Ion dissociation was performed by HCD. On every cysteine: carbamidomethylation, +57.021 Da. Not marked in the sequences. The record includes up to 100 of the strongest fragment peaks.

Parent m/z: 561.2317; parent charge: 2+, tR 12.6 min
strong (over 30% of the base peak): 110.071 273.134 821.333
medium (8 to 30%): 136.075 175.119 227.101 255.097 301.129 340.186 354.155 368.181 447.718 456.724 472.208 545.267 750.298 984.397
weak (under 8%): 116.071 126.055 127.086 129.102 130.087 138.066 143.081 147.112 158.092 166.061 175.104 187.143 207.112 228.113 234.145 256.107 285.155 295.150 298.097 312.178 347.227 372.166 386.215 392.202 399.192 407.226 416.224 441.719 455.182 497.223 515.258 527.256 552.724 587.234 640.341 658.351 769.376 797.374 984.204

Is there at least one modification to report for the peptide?
No reportable modification.

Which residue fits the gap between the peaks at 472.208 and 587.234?
A residue mass of 115.027, that of aspartate (D), matches the observed gap of 115.026.

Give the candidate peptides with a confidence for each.
1. HYAYDCHR 99%

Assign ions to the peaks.
H immonium = 110.07; Y immonium = 136.08; y1-NH3 = 158.09; y1 = 175.12; a2 = 273.13; y2-NH3 = 295.15; internal-CH = 298.10; b2 = 301.13; y2 = 312.18; b3-H2O = 354.16; b3 = 372.17; y3-NH3 = 455.18; y3 = 472.21; precursor-NH3++ = 552.72; y4 = 587.23; y5 = 750.30; y6 = 821.33; y7 = 984.40

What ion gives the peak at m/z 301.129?
The peak at m/z 301.129 is b2: the first 2 residues (HY), charge 1+.

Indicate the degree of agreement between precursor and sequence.
Compared with the calculated m/z (561.2327), the error amounts to -1.8 ppm.

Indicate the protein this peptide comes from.
Serine/arginine-rich splicing factor 7 (SRSF7, Q16629), residues 114 to 121.

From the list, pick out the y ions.
y1, y2, y3, y4, y5, y6 and y7.